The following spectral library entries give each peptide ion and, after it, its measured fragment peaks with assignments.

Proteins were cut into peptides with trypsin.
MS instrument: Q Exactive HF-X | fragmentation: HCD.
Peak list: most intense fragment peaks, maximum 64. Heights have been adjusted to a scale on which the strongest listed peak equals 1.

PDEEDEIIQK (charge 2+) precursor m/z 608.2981
1) 110.073	0.28
2) 129.104	0.22 (y1-18)
3) 130.088	0.12 (y1-17)
4) 131.120	0.25
5) 136.077	0.17
6) 147.115	0.23 (y1)
7) 175.122	0.11
8) 185.094	0.19 (a2)
9) 185.167	0.19
10) 199.110	0.12
11) 213.090	0.31 (b2)
12) 213.163	0.18
13) 218.153	0.07
14) 225.126	0.16
15) 227.106	0.16
16) 240.137	0.07
17) 242.153	0.35
18) 257.164	0.12 (y2-18)
19) 258.148	0.19 (y2-17)
20) 267.111	0.12
21) 272.176	0.12
22) 275.175	0.32 (y2)
23) 284.128	0.07
24) 342.134	0.14 (b3)
25) 349.155	0.13
26) 388.261	0.16 (y3)
27) 434.245	0.15
28) 438.241	0.12
29) 462.245	0.08
30) 471.177	0.09 (b4)
31) 478.261	0.09
32) 486.767	0.09
33) 487.268	0.33
34) 495.264	0.08
35) 501.769	0.13
36) 532.292	0.09
37) 558.312	0.06
38) 569.804	0.37
39) 586.205	0.09 (b5)
40) 590.336	0.10
41) 591.285	0.07
42) 593.309	0.19
43) 598.825	0.17
44) 630.389	0.07 (y5)
45) 715.250	0.13 (b6)
46) 730.378	0.07
47) 731.388	0.08
48) 745.421	0.09 (y6)
49) 746.426	0.13
50) 747.428	0.17
51) 769.441	0.07
52) 828.334	0.13 (b7)
53) 833.503	0.09
54) 834.502	0.10
55) 872.496	0.15
56) 874.461	0.09 (y7)
57) 876.469	0.07
58) 889.445	0.15
59) 972.523	0.30
60) 973.526	1.00
61) 1001.540	0.12
62) 1002.532	0.15
63) 1003.510	0.20 (y8)
64) 1118.536	0.25 (y9)
Estimated probability: 0.99

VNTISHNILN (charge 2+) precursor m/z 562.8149
1) 102.057	0.18
2) 110.073	0.27 (imm. H)
3) 120.083	0.39
4) 129.104	0.70
5) 130.088	0.35
6) 133.063	1.00 (y1)
7) 136.078	0.19
8) 147.115	0.66
9) 167.084	0.29
10) 173.131	0.13
11) 175.121	0.24
12) 184.110	0.25
13) 187.147	0.14
14) 201.126	0.54
15) 212.106	0.87
16) 214.122	0.38 (b2)
17) 215.142	0.21
18) 216.101	0.19
19) 218.153	0.61
20) 229.121	0.50 (y2-17)
21) 246.149	0.25 (y2)
22) 270.112	0.27
23) 288.123	0.28
24) 294.185	0.55
25) 313.156	0.35
26) 315.171	0.15 (b3)
27) 337.191	0.21
28) 341.187	0.14
29) 345.107	0.15
30) 369.233	0.26
31) 374.695	0.13 (b7-18^2)
32) 381.219	0.13
33) 393.233	0.14
34) 405.113	0.19
35) 405.218	0.18
36) 417.246	0.13
37) 417.732	0.20
38) 422.209	0.13
39) 423.229	0.19
40) 426.245	0.31
41) 447.226	0.28
42) 452.231	0.20
43) 492.300	0.14
44) 538.259	0.25
45) 545.223	0.19
46) 553.274	0.22
47) 553.751	0.27
48) 565.317	0.14
49) 634.294	0.22
50) 666.367	0.16
51) 680.369	0.18
52) 690.838	0.14
53) 698.289	0.59
54) 736.456	0.48
55) 737.460	0.99
56) 740.382	0.53
57) 760.469	0.16
58) 766.396	0.43 (b7)
59) 811.373	0.32
60) 879.480	0.44 (b8)
61) 909.432	0.13
62) 912.423	0.59
63) 1009.448	0.22
64) 1026.467	0.59
Estimated probability: 0.98

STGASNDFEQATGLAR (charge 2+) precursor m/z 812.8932
1) 116.072	0.10
2) 129.068	0.08 (int(GA))
3) 143.084	0.13
4) 147.115	0.06
5) 159.078	0.09 (int(TG))
6) 161.094	0.24 (a2)
7) 171.079	0.18 (b2-18)
8) 175.121	0.37 (y1)
9) 186.127	0.07
10) 189.089	0.27 (b2)
11) 202.086	0.13 (int(SN))
12) 216.101	0.10 (int(GAS))
13) 216.861	0.06
14) 228.101	0.66 (b3-18)
15) 230.116	0.08 (int(TGA))
16) 246.112	0.54 (b3)
17) 246.159	0.52 (y2)
18) 289.154	0.30 (a4)
19) 299.139	0.20 (b4-18)
20) 300.920	0.07
21) 317.112	0.12 (int(SND))
22) 317.150	0.45 (b4)
23) 359.243	0.14 (y3)
24) 368.161	0.10
25) 386.171	0.14 (b5-18)
26) 388.150	0.06 (int(ASND))
27) 392.155	0.10
28) 404.183	0.11 (b5)
29) 416.267	0.69 (y4)
30) 427.163	0.06
31) 428.149	0.06
32) 445.173	0.14
33) 483.191	0.08
34) 501.202	0.07 (b6-17)
35) 517.316	0.77 (y5)
36) 580.208	0.07
37) 588.354	0.91 (y6)
38) 598.218	0.16
39) 615.243	0.08 (b7-18)
40) 616.229	0.17 (b7-17)
41) 633.250	0.10 (b7)
42) 699.399	0.10
43) 709.844	0.06 (y14-18^2)
44) 710.347	0.09 (y14-18^2 isotope)
45) 716.415	1.00 (y7)
46) 769.370	0.09 (y15^2)
47) 795.366	0.14
48) 803.894	0.16 (precursor-18^2)
49) 804.399	0.17 (precursor-18^2 isotope)
50) 827.444	0.10 (y8-18)
51) 828.433	0.08 (y8-17)
52) 845.459	0.99 (y8)
53) 975.501	0.06 (y9-17)
54) 992.530	0.91 (y9)
55) 1107.556	0.73 (y10)
56) 1204.589	0.08
57) 1221.602	0.61 (y11)
58) 1290.611	0.06
59) 1291.626	0.08
60) 1292.604	0.06
61) 1308.634	0.91 (y12)
62) 1379.675	0.09 (y13)
63) 1436.701	0.22 (y14)
64) 1437.684	0.12
Estimated probability: 0.99

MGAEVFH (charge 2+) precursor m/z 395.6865
1) 104.055	1.00 (imm. M)
2) 110.073	0.31 (imm. H)
3) 120.083	0.38 (imm. F)
4) 129.068	0.08
5) 129.104	0.26
6) 130.088	0.09
7) 136.077	0.06
8) 143.120	0.08
9) 147.115	0.19
10) 155.083	0.08
11) 156.079	0.94 (y1)
12) 157.099	0.27
13) 157.136	0.15
14) 161.076	0.09 (a2)
15) 169.099	0.09
16) 169.136	0.06
17) 173.131	0.26
18) 175.121	0.30
19) 183.115	0.07
20) 185.095	0.12
21) 185.131	0.08
22) 189.072	0.25 (b2)
23) 191.120	0.09
24) 197.131	0.26
25) 200.142	0.07
26) 201.090	0.06
27) 201.126	0.10
28) 219.152	0.08
29) 225.127	0.06
30) 244.168	0.08
31) 248.165	0.06
32) 258.112	0.18 (int(GAE))
33) 260.109	0.06 (b3)
34) 268.169	0.08
35) 285.137	0.11 (y2-18)
36) 288.207	0.21
37) 296.201	0.14
38) 302.089	0.07
39) 303.149	0.56 (y2)
40) 319.115	0.08
41) 329.185	0.06
42) 345.229	0.06
43) 347.110	0.06
44) 352.202	0.46
45) 357.181	0.15 (int(GAEV))
46) 376.140	0.10
47) 386.725	0.05
48) 387.276	0.22
49) 402.219	0.12 (y3)
50) 404.132	0.07
51) 418.272	0.07
52) 461.278	0.07
53) 513.250	0.05 (y4-18)
54) 531.261	0.07 (y4)
55) 543.340	0.06
56) 549.319	0.20
57) 574.360	0.09
58) 589.296	0.05
59) 590.365	0.06
60) 602.300	0.08 (y5)
61) 606.344	0.63
62) 607.359	0.40
63) 659.323	0.41 (y6)
64) 678.403	0.27
Estimated probability: 0.99